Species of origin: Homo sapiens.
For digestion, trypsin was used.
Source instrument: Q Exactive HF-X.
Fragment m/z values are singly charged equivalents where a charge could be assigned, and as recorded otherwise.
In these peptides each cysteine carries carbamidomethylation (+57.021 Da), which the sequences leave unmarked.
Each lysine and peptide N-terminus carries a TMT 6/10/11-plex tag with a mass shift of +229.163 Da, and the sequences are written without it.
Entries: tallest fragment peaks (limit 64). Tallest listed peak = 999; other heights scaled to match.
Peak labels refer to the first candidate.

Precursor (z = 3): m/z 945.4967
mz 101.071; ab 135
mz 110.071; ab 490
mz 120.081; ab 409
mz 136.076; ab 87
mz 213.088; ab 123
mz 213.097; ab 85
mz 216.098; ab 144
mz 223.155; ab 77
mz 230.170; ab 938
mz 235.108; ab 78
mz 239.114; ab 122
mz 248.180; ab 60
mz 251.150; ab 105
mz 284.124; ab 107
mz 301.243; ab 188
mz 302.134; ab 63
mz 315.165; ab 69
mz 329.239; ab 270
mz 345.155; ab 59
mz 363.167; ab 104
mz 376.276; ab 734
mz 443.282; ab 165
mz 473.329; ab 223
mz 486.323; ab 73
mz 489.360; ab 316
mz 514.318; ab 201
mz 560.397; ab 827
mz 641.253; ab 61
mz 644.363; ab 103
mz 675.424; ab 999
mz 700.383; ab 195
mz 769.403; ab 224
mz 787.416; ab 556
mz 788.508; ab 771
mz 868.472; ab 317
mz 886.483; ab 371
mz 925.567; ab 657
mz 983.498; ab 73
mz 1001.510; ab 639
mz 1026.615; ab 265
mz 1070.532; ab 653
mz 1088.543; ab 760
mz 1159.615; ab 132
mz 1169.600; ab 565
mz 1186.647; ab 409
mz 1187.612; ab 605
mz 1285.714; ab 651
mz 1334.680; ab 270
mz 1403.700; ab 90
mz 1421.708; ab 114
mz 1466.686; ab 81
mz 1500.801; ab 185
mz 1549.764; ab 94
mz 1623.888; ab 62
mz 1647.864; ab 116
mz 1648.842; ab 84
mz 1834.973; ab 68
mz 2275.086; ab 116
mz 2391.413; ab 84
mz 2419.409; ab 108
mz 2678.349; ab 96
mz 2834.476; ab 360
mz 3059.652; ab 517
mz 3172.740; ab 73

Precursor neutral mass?
First m/z − 1.00728, then × 3: 2833.468 Da.

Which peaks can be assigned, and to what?
y1+ +K = 376.276 | y2+ +L = 489.360 | y3+ +A = 560.397 | y4+ +D = 675.424 | y5+ +L = 788.508 | y6+ +H = 925.567 | y7+ +T = 1026.615 | y8+ +C = 1186.647 | y9+ +V = 1285.714 | y11+ +SQ = 1500.801 | y12+ +F = 1647.864 | b1+ +V = 329.239 | b2+ +N = 443.282 | b3+ +A = 514.318 | b5+ +EG = 700.383 | b6+ +S = 787.416 | b7+ +V = 886.483 | b8+ +D = 1001.510 | b9+ +S = 1088.543 | b10+ +V = 1187.612 | b11+ +F = 1334.680 | b12+ +S = 1421.708 | b13+ +Q = 1549.764 | b14+ +V = 1648.842 | b19+ = 2275.086 | b6-H2O+ = 769.403 | b7-H2O+ = 868.472 | b8-H2O+ = 983.498 | b9-H2O+ = 1070.532 | b10-H2O+ = 1169.600 | b12-H2O+ = 1403.700 | a1+ = 301.243 | a3+ = 486.323 | a10+ = 1159.615 | p+ = 2834.476 | internal SQ = 216.098 | internal HL-CO = 223.155 | internal FS = 235.108 | internal TH = 239.114 | internal HL = 251.150 | internal SVD-H2O = 284.124 | internal SVD = 302.134 | internal SQV = 315.165 | internal FSQ-H2O = 345.155 | internal FSQ = 363.167 | imm. Q = 101.071 | imm. H = 110.071 | imm. F = 120.081 | intact tag = 230.170

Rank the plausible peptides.
VNAEGSVDSVFSQVCTHLDALK (prob. 99%)

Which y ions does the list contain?
y1, y2, y3, y4, y5, y6, y7, y8, y9, y11 and y12.

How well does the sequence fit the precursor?
The expected m/z is 945.4968, making the error -0.1 ppm.

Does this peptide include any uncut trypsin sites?
No missed sites.